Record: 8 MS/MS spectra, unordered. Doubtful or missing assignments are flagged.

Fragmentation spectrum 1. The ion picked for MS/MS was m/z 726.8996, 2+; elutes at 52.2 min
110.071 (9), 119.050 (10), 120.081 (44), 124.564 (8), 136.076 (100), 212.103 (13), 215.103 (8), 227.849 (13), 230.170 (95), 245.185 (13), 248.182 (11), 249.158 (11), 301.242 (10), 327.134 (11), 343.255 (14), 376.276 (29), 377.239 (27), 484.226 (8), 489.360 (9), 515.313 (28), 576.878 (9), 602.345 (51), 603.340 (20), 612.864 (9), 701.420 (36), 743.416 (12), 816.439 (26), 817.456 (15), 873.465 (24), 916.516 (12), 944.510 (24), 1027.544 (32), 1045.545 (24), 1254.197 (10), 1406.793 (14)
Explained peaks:
245.185	y2 +IL
377.239	b1 +[TMT6plex]-F
602.345	b4 +PGA
701.420	b5 +V
816.439	b6 +D
873.465	b7 +G
944.510	b8 +A
1045.545	b9 +T
1027.544	b9-H2O
215.103	internal-VD
120.081	immonium F
136.076	immonium Y
230.170	intact tag
Assignment: [TMT6plex]-FPGAVDGATYIL
Match probability: 0.99
Monoisotopic mass: 1451.7863 Da; Error: -1.2 ppm; Residues whose order the peaks leave open: P2-A4

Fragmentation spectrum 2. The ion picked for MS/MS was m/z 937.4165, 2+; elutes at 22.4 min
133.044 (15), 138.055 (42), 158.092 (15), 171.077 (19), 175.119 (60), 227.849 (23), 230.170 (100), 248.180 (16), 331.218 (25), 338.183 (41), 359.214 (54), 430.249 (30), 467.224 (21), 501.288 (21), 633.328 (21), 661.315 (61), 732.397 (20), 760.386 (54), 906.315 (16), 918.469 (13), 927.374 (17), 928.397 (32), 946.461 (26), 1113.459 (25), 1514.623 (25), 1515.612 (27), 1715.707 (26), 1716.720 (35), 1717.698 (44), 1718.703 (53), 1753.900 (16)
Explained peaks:
175.119	y1 +R
338.183	y2 +Y
467.224	y3 +E
927.374	y7
1113.459	y8 +W
1514.623	y12
359.214	b1 +[TMT6plex]-E
430.249	b2 +A
501.288	b3 +A
661.315	b4 +C[Carbamidomethyl]
760.386	b5 +V
946.461	b6 +W
158.092	y1-NH3
331.218	a1
633.328	a4
732.397	a5
918.469	a6
928.397	precursor-NH3++
133.044	immonium C(cam)
230.170	intact tag
Assignment: [TMT6plex]-EAAC[Carbamidomethyl]VWC[Carbamidomethyl]NGEEYR as its M+1 isotope
Match probability: 0.99
Monoisotopic mass: 1871.8134 Da; Residues whose order the peaks leave open: C7-E10

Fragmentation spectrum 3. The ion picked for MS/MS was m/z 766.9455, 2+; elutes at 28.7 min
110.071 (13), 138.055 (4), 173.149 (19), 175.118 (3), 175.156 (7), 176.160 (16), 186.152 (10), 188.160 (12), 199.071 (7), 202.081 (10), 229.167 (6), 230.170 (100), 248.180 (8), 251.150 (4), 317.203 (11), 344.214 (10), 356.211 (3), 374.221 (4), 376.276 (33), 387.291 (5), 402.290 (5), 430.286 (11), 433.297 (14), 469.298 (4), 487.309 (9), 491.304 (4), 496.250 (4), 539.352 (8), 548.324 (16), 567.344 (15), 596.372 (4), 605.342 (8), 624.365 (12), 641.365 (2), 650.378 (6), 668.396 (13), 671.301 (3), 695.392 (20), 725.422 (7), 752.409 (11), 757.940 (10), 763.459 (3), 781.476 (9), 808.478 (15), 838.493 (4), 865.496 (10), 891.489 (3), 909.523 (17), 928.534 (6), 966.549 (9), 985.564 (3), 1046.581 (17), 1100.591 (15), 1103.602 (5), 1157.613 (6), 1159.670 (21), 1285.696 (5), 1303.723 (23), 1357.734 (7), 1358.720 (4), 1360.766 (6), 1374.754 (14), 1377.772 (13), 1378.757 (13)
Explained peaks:
376.276	y1 +K[TMT6plex]
548.324	y2 +D[Carbamidomethyl]
605.342	y3 +G
752.409	y4 +F
865.496	y5 +L
966.549	y6 +T
1103.602	y7 +H
317.203	b1 +[TMT6plex]-S
430.286	b2 +L
567.344	b3 +H
668.396	b4 +T
781.476	b5 +L
985.564	b7 +FG
1157.613	b8 +D[Carbamidomethyl]
650.378	b4-H2O
763.459	b5-H2O
402.290	a2
539.352	a3
757.940	precursor-H2O++
110.071	immonium H
230.170	intact tag
Assignment: [TMT6plex]-SLHTLFGD[Carbamidomethyl]K[TMT6plex]
Match probability: 0.75

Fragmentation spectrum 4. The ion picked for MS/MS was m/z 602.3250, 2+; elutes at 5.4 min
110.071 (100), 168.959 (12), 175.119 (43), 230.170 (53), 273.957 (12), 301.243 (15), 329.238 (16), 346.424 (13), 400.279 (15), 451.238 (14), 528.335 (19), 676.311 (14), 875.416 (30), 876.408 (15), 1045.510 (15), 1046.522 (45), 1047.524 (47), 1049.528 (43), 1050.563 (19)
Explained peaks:
175.119	y1 +R
676.311	y5
875.416	y7 +AQ
329.238	b1 +[TMT6plex]-V
400.279	b2 +A
528.335	b3 +Q
451.238	b6++ +GYH[Oxidation]
301.243	a1
110.071	immonium H
230.170	intact tag
Assignment: [TMT6plex]-VAQGYH[Oxidation]QR
Match probability: 0.70

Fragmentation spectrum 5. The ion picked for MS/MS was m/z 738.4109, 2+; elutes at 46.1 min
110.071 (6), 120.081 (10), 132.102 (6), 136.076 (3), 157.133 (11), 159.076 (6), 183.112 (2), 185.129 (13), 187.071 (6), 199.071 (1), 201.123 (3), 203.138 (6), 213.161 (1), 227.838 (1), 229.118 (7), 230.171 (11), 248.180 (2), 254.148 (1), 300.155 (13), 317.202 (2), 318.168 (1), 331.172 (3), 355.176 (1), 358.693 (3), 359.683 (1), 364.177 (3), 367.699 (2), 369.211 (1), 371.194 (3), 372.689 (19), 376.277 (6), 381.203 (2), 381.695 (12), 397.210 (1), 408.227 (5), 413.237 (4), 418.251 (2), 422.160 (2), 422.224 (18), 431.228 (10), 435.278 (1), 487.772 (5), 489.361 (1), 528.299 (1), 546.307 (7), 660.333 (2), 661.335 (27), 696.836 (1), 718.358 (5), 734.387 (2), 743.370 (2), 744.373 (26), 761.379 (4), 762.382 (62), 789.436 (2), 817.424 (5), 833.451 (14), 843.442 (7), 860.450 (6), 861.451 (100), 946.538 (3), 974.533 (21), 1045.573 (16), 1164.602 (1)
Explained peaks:
132.102	y1 +L
203.138	y2 +A
318.168	y3 +D
317.202	b1 +[TMT6plex]-S
418.251	b2 +T
546.307	b3 +Q
661.335	b4 +D
762.382	b5 +T
861.451	b6 +V
974.533	b7 +I
1045.573	b8 +A
185.129	y2-H2O
300.155	y3-H2O
413.237	y4-H2O
528.299	b3-H2O
744.373	b5-H2O
843.442	b6-H2O
734.387	a5
833.451	a6
946.538	a7
159.076	internal-DA-CO
183.112	internal-TV-H2O
187.071	internal-DA
201.123	internal-TV
213.161	internal-VI
229.118	internal-LD
371.194	internal-ALDA
230.171	intact tag
Assignment: [TMT6plex]-STQDTVIALDAL
Match probability: 0.99
Monoisotopic mass: 1474.8082 Da; Error: -0.6 ppm; Residues whose order the peaks leave open: none

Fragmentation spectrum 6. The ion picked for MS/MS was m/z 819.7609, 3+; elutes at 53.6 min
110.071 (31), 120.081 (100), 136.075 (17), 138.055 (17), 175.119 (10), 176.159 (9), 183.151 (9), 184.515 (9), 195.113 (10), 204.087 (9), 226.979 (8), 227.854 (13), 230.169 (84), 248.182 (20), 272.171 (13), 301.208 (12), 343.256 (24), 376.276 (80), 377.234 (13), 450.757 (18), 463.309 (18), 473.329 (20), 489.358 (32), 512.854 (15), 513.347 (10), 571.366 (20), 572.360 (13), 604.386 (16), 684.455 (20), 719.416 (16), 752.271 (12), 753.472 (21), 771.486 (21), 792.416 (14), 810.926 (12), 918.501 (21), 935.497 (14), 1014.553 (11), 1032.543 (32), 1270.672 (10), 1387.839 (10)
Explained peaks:
376.276	y1 +K[TMT6plex]
489.358	y2 +L
604.386	y3 +D
719.416	y4 +D
935.497	y6 +DT
1032.543	y7 +P
343.256	b1 +[TMT6plex]-I
571.366	b3 +LD
684.455	b4 +I
771.486	b5 +S
918.501	b6 +M[Oxidation]
753.472	b5-H2O
120.081	immonium F
230.169	intact tag
Assignment: [TMT6plex]-ILDISM[Oxidation]MTGFAPDTDDLK[TMT6plex]
Match probability: 0.50
Alternatives: [TMT6plex]-ILDISMM[Oxidation]TGFAPDTDDLK[TMT6plex] 0.50

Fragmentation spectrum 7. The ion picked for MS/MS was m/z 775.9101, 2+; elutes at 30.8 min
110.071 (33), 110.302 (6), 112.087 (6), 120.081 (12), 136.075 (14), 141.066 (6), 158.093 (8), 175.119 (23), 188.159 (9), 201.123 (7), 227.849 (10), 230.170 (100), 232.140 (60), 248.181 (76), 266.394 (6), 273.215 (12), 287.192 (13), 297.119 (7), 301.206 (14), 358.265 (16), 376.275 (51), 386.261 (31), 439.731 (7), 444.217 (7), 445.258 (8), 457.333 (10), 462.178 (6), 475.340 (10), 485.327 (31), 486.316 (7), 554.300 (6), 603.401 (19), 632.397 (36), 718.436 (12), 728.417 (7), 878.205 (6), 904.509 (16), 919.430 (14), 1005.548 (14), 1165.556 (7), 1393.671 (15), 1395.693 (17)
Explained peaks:
175.119	y1 +R
232.140	y2 +G
444.217	y4 +PN[Deamidated]
919.430	y8
1165.556	y10 +VF
287.192	b1 +[TMT6plex]-G
386.261	b2 +V
485.327	b3 +V
632.397	b4 +F
158.093	y1-NH3
358.265	a2
457.333	a3
112.087	immonium R-NH3
120.081	immonium F
136.075	immonium Y
230.170	intact tag
Assignment: [TMT6plex]-GVVFPYQSPN[Deamidated]GR
Match probability: 0.99
Monoisotopic mass: 1549.8092 Da; Error: -2.3 ppm; Residues whose order the peaks leave open: P5-S8, P9-N10

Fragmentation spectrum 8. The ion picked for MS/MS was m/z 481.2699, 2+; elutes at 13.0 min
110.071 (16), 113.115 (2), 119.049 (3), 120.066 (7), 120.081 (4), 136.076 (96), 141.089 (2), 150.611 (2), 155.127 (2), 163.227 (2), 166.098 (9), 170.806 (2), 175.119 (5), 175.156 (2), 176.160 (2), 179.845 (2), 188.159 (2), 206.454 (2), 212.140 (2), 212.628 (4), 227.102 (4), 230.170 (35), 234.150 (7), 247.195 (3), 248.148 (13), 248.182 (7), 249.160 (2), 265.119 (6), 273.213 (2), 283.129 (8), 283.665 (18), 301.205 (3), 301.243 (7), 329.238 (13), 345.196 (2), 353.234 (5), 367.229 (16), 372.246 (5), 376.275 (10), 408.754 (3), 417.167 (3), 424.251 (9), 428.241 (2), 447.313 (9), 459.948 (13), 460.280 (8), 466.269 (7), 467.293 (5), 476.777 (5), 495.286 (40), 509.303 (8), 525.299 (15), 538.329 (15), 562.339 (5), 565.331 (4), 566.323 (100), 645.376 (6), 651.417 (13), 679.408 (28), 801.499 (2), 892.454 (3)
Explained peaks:
120.066	y1 +T
283.129	y2 +Y
367.229	b1 +[TMT6plex]-H
424.251	b2 +G
495.286	b3 +A
566.323	b4 +A
283.665	b4++
679.408	b5 +L
265.119	y2-H2O
467.293	a3
538.329	a4
651.417	a5
110.071	immonium H
136.076	immonium Y
230.170	intact tag
Assignment: [TMT6plex]-HGAALYT
Match probability: 0.98
Monoisotopic mass: 960.5232 Da; Error: +2.2 ppm; Residues whose order the peaks leave open: none

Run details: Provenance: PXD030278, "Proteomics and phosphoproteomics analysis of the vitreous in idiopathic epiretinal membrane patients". The sample originates from Homo sapiens. The proteins had been digested by trypsin. The measurements used Orbitrap Exploris 480 as the mass spectrometer and HCD for fragmentation.